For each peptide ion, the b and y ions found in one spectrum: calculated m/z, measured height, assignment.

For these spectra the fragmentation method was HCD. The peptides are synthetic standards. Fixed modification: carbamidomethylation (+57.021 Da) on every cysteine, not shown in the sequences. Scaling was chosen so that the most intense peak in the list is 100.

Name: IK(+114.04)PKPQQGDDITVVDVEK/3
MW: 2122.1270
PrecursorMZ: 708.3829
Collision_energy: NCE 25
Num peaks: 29
147.113 3 y1
276.155 2 y2
356.229 17 b2
375.224 3 y3
467.777 2 b7 2+
490.251 4 y4
553.801 3 b9 2+
589.319 4 y5
611.315 8 b10 2+
659.330 2 y12 2+
667.857 6 b11 2+
688.388 5 y6
718.381 4 b12 2+
767.915 3 b13 2+
771.886 23 y14 2+
789.435 14 y7
806.488 1 b6
817.449 1 b14 2+
835.933 3 y15 2+
874.963 4 b15 2+
884.460 100 y16 2+
902.519 4 y8
989.018 1 b17 2+
1005.529 4 y17 2+
1017.546 3 y9
1132.573 2 y10
1189.595 5 y11
1317.653 1 y12
1542.765 2 y14

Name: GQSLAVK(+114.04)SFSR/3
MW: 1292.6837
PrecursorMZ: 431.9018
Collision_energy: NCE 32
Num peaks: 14
175.119 9 y1
186.087 25 b2
262.151 14 y2
273.119 5 b3
369.698 13 y5 2+
409.219 23 y3
419.233 11 y6 2+
454.751 5 y7 2+
457.241 2 b5
496.251 100 y4
511.293 4 y8 2+
738.389 51 y5
837.458 23 y6
908.495 39 y7

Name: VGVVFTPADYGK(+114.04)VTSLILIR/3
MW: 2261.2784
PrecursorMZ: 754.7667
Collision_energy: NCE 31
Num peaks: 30
157.097 6 b2
175.119 7 y1
256.166 39 b3
288.203 4 y2
355.234 8 b4
401.287 9 y3
502.302 3 b5
514.371 7 y4
578.874 1 y9 2+
603.350 3 b6
607.385 1 y10 2+
627.455 4 y5
688.917 3 y11 2+
714.487 12 y6
746.430 2 y12 2+
781.949 3 y13 2+
815.535 27 y7
830.475 100 y14 2+
880.999 37 y15 2+
886.467 2 b9
914.603 20 y8
954.533 21 y16 2+
1004.067 10 y17 2+
1082.112 2 y19 2+
1156.741 2 y9
1213.763 10 y10
1376.826 5 y11
1491.853 2 y12
1562.890 1 y13
1659.943 3 y14

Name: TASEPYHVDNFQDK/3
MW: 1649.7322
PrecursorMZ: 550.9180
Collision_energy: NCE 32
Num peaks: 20
147.113 9 y1
173.092 47 b2
260.124 3 b3
262.140 15 y2
390.198 4 y3
501.736 37 y8 2+
537.267 4 y4
583.267 10 y9 2+
631.278 1 b11 2+
631.794 100 y10 2+
651.310 12 y5
695.307 1 b12 2+
696.315 3 y11 2+
739.831 46 y12 2+
766.337 25 y6
775.350 13 y13 2+
865.405 23 y7
1002.464 19 y8
1165.527 4 y9
1262.580 8 y10

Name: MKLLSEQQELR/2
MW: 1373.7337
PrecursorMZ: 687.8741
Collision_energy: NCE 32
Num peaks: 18
175.119 30 y1
260.143 44 b2
288.203 11 y2
373.227 48 b3
417.246 5 y3
486.311 12 b4
501.764 1 y8 2+
544.276 2 b9 2+
545.304 7 y4
573.343 2 b5
622.354 25 y10 2+
673.363 18 y5
802.405 19 y6
889.437 100 y7
1002.521 94 y8
1087.545 3 b9
1115.605 96 y9
1243.700 5 y10

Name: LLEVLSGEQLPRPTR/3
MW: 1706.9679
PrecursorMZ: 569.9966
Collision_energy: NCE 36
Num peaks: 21
175.119 15 y1
227.175 46 b2
313.690 4 y5 2+
356.218 21 b3
370.232 2 y6 2+
373.219 13 y3
434.262 18 y7 2+
455.286 4 b4
498.783 3 y8 2+
527.294 28 y9 2+
570.810 91 y10 2+
626.373 8 y5
627.352 100 y11 2+
668.385 2 b12 2+
676.886 70 y12 2+
739.457 2 y6
741.407 98 y13 2+
797.949 14 y14 2+
867.516 2 y7
1053.580 2 y9
1140.612 3 y10

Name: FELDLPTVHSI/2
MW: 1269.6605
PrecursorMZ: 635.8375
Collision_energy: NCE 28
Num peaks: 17
110.071 2 imm. H
219.134 2 y2
277.118 100 b2
327.184 2 y6 2+
356.193 31 y3
383.727 3 y7 2+
390.202 11 b3
455.261 5 y4
497.782 1 y9 2+
505.229 29 b4
556.309 4 y5
618.313 6 b5
653.362 90 y6
766.446 26 y7
881.473 28 y8
994.557 44 y9
1123.599 4 y10

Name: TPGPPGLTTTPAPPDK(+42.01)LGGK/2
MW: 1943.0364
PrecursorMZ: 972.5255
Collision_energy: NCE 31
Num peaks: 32
147.113 3 y1
199.108 5 b2
204.134 6 y2
256.129 4 b3
261.156 20 y3
353.182 6 b4
374.240 12 y4
507.256 2 b6
544.345 17 y5
620.340 11 b7
659.372 4 y6
721.388 4 b8
756.425 10 y7
796.438 3 y16 2+
822.436 5 b9
842.451 2 b17 2+
844.965 62 y17 2+
853.478 100 y8
873.475 19 y18 2+
922.002 16 y19 2+
923.483 7 b10
924.515 6 y9
1021.568 51 y10
1091.573 19 b12
1122.615 13 y11
1223.663 13 y12
1324.711 19 y13
1400.706 3 b15
1437.795 3 y14
1494.816 4 y15
1591.869 14 y16
1745.943 4 y18

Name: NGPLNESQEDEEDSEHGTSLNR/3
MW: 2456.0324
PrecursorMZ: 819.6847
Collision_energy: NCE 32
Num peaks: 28
172.072 13 b2
175.119 19 y1
269.124 48 b3
289.162 11 y2
382.208 11 b4
392.707 27 y7 2+
489.278 22 y4
500.744 9 y9 2+
558.257 7 y10 2+
590.326 13 y5
647.347 77 y6
687.300 19 y12 2+
744.813 32 y13 2+
784.406 49 y7
809.335 45 y14 2+
873.364 8 y15 2+
913.449 18 y8
916.880 100 y16 2+
981.401 37 y17 2+
1000.481 32 y9
1038.423 61 y18 2+
1094.965 15 y19 2+
1115.508 24 y10
1143.491 9 y20 2+
1244.550 15 y11
1373.593 17 y12
1488.620 17 y13
1617.662 7 y14